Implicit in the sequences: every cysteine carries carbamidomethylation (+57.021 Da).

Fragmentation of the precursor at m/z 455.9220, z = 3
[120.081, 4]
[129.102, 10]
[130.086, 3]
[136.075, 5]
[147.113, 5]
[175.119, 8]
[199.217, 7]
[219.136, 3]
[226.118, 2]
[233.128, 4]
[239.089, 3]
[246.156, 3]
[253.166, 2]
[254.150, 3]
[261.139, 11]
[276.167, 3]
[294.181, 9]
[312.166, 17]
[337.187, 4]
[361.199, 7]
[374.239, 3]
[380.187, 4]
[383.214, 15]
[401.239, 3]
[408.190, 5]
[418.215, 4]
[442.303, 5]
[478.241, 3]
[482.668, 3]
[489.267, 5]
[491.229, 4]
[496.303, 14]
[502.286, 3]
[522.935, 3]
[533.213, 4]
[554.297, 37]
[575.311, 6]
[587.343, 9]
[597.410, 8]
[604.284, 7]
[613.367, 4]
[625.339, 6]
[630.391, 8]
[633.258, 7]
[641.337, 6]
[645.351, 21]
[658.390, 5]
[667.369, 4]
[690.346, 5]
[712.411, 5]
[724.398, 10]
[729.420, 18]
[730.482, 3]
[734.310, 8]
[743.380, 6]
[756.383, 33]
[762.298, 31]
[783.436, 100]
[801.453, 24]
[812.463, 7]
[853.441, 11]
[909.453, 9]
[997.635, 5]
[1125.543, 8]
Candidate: KLTVGNQAPYFK, probability 99%
PTMs: none | Formula: C64H100N16O17 | Precursor mass error: -0.8 ppm
Fragment matches: 147.113 y(1) | 294.181 y(2) | 554.297 y(4) | 625.339 y(5) | 442.303 b(4) | 613.367 b(6) | 812.463 b(8) | 129.102 y(1)-H2O | 130.086 y(1)-NH3 | 724.398 b(7)-NH3 | 120.081 F immonium | 136.075 Y immonium

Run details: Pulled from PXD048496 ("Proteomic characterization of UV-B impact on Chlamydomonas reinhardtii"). The sample material stems from Chlamydomonas reinhardtii. Sample details: material: cells, membrane-enriched pellet; treatment: control (UV-B blocked); time: 16 h; medium: High Salt Medium. Proteolysis was carried out with trypsin. MS instrument: Q Exactive HF.